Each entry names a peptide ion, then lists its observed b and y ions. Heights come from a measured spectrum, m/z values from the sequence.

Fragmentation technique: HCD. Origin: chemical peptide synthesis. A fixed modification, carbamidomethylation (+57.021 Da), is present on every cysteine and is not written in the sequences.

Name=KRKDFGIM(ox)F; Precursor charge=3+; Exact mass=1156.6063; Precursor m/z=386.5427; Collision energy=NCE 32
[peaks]
166.086 <0.435> (y_1)
207.153 <0.016> (b_3²⁺)
264.666 <0.030> (b_4²⁺)
285.203 <0.081> (b_2)
313.122 <0.030> (y_2)
338.200 <0.050> (b_5²⁺)
366.711 <0.216> (b_6²⁺)
423.253 <1.000> (b_7²⁺)
496.771 <0.040> (b_8²⁺)
528.325 <0.096> (b_4)
675.394 <0.099> (b_5)
732.415 <0.242> (b_6)
845.499 <0.048> (b_7)
//

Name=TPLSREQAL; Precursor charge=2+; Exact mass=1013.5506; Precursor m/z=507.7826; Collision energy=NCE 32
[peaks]
132.102 <0.197> (y_1)
199.108 <0.209> (b_2)
203.139 <0.161> (y_2)
312.192 <0.073> (b_3)
342.687 <0.033> (b_6²⁺)
406.717 <0.137> (b_7²⁺)
408.732 <0.023> (y_7²⁺)
442.235 <0.098> (b_8²⁺)
457.259 <0.879> (y_8²⁺)
555.325 <0.035> (b_5)
616.341 <0.070> (y_5)
684.367 <0.044> (b_6)
703.373 <0.911> (y_6)
812.426 <0.167> (b_7)
816.457 <1.000> (y_7)
883.463 <0.084> (b_8)
913.510 <0.267> (y_8)
//

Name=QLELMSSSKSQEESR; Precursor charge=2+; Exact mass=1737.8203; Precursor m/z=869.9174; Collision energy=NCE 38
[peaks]
175.119 <0.495> (y_1)
242.150 <0.393> (b_2)
262.151 <0.277> (y_2)
371.193 <0.581> (b_3)
562.763 <0.258> (y_10²⁺)
735.327 <0.499> (y_6)
863.422 <0.289> (y_7)
1037.486 <0.373> (y_9)
1124.518 <0.777> (y_10)
1255.558 <1.000> (y_11)
1368.642 <0.636> (y_12)
//

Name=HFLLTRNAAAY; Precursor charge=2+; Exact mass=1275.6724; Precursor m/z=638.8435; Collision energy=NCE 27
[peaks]
182.081 <0.144> (y_1)
253.118 <0.118> (y_2)
285.135 <1.000> (b_2)
324.155 <0.013> (y_3)
384.729 <0.011> (b_6²⁺)
395.193 <0.005> (y_4)
398.219 <0.168> (b_3)
441.751 <0.044> (b_7²⁺)
477.269 <0.188> (b_8²⁺)
511.303 <0.076> (b_4)
512.788 <0.583> (b_9²⁺)
548.307 <0.755> (b_10²⁺)
570.314 <0.010> (y_10²⁺)
612.350 <0.013> (b_5)
665.337 <0.042> (y_6)
766.384 <0.149> (y_7)
768.452 <0.016> (b_6)
879.468 <0.291> (y_8)
882.494 <0.009> (b_7)
953.532 <0.020> (b_8)
992.552 <0.858> (y_9)
1024.569 <0.067> (b_9)
1095.606 <0.043> (b_10)
1139.621 <0.415> (y_10)
//

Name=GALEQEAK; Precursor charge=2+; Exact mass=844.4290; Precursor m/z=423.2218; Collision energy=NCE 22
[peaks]
129.066 <0.120> (b_2)
147.113 <0.273> (y_1)
218.150 <1.000> (y_2)
242.150 <0.118> (b_3)
347.193 <0.914> (y_3)
359.193 <0.063> (y_6²⁺)
604.294 <0.206> (y_5)
628.294 <0.045> (b_6)
699.331 <0.056> (b_7)
717.378 <0.117> (y_6)
//

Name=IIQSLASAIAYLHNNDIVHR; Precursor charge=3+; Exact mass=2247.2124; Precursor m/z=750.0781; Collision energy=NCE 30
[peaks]
175.119 <0.172> (y_1)
227.175 <0.397> (b_2)
312.178 <0.114> (y_2)
355.234 <0.206> (b_3)
411.246 <0.076> (y_3)
442.266 <0.124> (b_4)
502.755 <0.087> (y_8²⁺)
524.330 <0.112> (y_4)
559.297 <0.087> (y_9²⁺)
640.828 <0.167> (y_10²⁺)
676.347 <0.228> (y_11²⁺)
732.889 <0.235> (y_12²⁺)
753.400 <0.055> (y_6)
768.408 <0.251> (y_13²⁺)
811.924 <0.588> (y_14²⁺)
847.442 <1.000> (y_15²⁺)
867.443 <0.192> (y_7)
903.984 <0.329> (y_16²⁺)
947.500 <0.926> (y_17²⁺)
1004.502 <0.330> (y_8)
1011.529 <0.877> (y_18²⁺)
1068.071 <0.091> (y_19²⁺)
1117.586 <0.126> (y_9)
1280.649 <0.180> (y_10)
1351.687 <0.150> (y_11)
//

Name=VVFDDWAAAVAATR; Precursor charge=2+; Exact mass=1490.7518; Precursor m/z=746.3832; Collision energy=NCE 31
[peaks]
175.119 <0.072> (y_1)
199.144 <0.699> (b_2)
276.167 <0.073> (y_2)
346.213 <0.052> (b_3)
347.204 <0.135> (y_3)
418.241 <0.360> (y_4)
458.754 <0.007> (y_9²⁺)
461.239 <0.053> (b_4)
517.309 <0.277> (y_5)
576.266 <0.086> (b_5)
588.346 <0.489> (y_6)
647.315 <0.023> (y_12²⁺)
659.383 <0.891> (y_7)
696.849 <0.004> (y_13²⁺)
730.421 <1.000> (y_8)
762.346 <0.039> (b_6)
833.383 <0.042> (b_7)
904.420 <0.017> (b_8)
916.500 <0.385> (y_9)
975.457 <0.015> (b_9)
1031.527 <0.262> (y_10)
1074.526 <0.004> (b_10)
1146.554 <0.344> (y_11)
1293.622 <0.551> (y_12)
1392.691 <0.020> (y_13)
//

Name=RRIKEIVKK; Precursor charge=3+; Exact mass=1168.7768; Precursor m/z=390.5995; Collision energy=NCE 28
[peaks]
147.113 <0.243> (y_1)
157.108 <0.016> (b_2²⁺)
275.208 <0.032> (y_2)
277.698 <0.025> (b_4²⁺)
342.219 <0.084> (b_5²⁺)
398.761 <0.117> (b_6²⁺)
448.295 <0.358> (b_7²⁺)
512.343 <1.000> (b_8²⁺)
796.515 <0.038> (b_6)
895.584 <0.031> (b_7)
//

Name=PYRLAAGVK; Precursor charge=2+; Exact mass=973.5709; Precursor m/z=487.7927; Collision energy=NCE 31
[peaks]
147.113 <0.903> (y_1)
246.181 <0.109> (y_2)
261.123 <0.017> (b_2)
303.203 <0.100> (y_3)
336.695 <0.030> (b_6²⁺)
365.206 <0.123> (b_7²⁺)
374.240 <0.024> (y_4)
417.224 <0.083> (b_3)
439.266 <0.027> (y_8²⁺)
601.346 <0.066> (b_5)
672.383 <0.184> (b_6)
729.404 <1.000> (b_7)
828.473 <0.731> (b_8)
877.525 <0.096> (y_8)
//

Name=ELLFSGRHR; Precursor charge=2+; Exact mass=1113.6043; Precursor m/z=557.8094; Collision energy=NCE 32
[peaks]
175.119 <1.000> (y_1)
243.134 <0.525> (b_2)
306.670 <0.034> (y_5²⁺)
312.178 <0.216> (y_2)
356.218 <0.118> (b_3)
380.204 <0.128> (y_6²⁺)
436.746 <0.212> (y_7²⁺)
493.288 <0.488> (y_8²⁺)
503.286 <0.026> (b_4)
525.300 <0.062> (y_4)
612.332 <0.153> (y_5)
759.401 <0.163> (y_6)
803.441 <0.252> (b_7)
872.485 <0.080> (y_7)
940.500 <0.266> (b_8)
//

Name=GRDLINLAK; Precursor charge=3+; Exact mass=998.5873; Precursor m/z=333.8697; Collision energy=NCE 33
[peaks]
147.113 <0.206> (y_1)
165.082 <0.012> (b_3²⁺)
214.130 <0.069> (b_2)
218.150 <0.289> (y_2)
329.157 <1.000> (b_3)
331.234 <0.084> (y_3)
442.241 <0.541> (b_4)
445.277 <0.140> (y_4)
555.325 <0.060> (b_5)
558.361 <0.010> (y_5)
669.368 <0.033> (b_6)
//

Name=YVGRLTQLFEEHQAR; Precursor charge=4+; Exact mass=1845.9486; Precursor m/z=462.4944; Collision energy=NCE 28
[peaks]
175.119 <0.028> (y_1)
246.156 <0.018> (y_2)
256.140 <0.034> (y_4²⁺)
263.139 <0.044> (b_2)
306.147 <0.005> (y_7³⁺)
320.662 <0.020> (y_5²⁺)
343.842 <0.005> (y_8³⁺)
345.700 <0.004> (b_6²⁺)
374.215 <0.053> (y_3)
385.183 <0.020> (y_6²⁺)
409.730 <0.008> (b_7²⁺)
458.717 <0.099> (y_7²⁺)
476.262 <0.007> (b_4)
511.274 <0.063> (y_4)
515.259 <0.056> (y_8²⁺)
528.946 <1.000> (y_13³⁺)
561.969 <0.425> (y_14³⁺)
604.327 <0.005> (b_10²⁺)
629.812 <0.006> (y_10²⁺)
640.316 <0.055> (y_5)
686.354 <0.015> (y_11²⁺)
690.393 <0.008> (b_6)
769.359 <0.081> (y_6)
818.452 <0.010> (b_7)
916.427 <0.042> (y_7)
1029.511 <0.009> (y_8)
//